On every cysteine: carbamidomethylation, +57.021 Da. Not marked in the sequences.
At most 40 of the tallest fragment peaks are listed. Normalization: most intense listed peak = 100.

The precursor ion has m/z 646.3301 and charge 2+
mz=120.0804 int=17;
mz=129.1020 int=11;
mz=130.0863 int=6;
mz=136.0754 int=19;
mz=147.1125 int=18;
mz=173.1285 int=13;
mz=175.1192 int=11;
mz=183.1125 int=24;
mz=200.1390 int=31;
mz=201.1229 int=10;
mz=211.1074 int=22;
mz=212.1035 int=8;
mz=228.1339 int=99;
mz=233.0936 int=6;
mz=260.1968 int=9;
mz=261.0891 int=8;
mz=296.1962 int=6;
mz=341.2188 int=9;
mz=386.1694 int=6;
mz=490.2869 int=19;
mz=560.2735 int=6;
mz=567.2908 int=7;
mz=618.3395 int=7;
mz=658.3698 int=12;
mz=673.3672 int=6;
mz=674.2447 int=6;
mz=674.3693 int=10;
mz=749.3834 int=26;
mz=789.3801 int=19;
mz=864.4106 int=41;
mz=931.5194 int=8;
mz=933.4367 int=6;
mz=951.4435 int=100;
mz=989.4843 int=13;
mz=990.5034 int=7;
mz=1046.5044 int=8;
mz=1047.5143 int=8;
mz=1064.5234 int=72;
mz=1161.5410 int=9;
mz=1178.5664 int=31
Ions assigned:
- y1 +K, 147.1125
- y2 +I, 260.1968
- y4 +TE, 490.2869
- y5 +Q, 618.3395
- y6 +M, 749.3834
- y7 +D, 864.4106
- y8 +S, 951.4435
- y9 +L, 1064.5234
- y10 +N, 1178.5664
- b2 +IN, 228.1339
- b3 +L, 341.2188
- y1-H2O, 129.1020
- y1-NH3, 130.0863
- y8-H2O, 933.4367
- y10-NH3, 1161.5410
- b2-NH3, 211.1074
- a2, 200.1390
- internal LS-CO, 173.1285
- internal LS-H2O, 183.1125
- internal LS, 201.1229
Candidate: INLSDMQTEIK (firm)
PTMs: none
Chemical formula: C54H94N14O20S
Calculated mass: 1290.6490 Da
Mass error: -2.6 ppm
Bonds covered: 9 of 10
Organism: Homo sapiens
Neutral mass: 1290.646 Da
Order not fixed by the main ion series: T8-E9

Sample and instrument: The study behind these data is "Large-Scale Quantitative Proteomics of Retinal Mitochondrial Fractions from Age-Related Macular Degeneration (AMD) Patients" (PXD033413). The sample under study is from Homo sapiens. Recorded for this sample: material: retinal pigment epithelium, organelle-enriched fraction; clinical group: no AMD (Minnesota Grading System stage 1). The protease here was trypsin. Mass spectrometer: Orbitrap Fusion Lumos.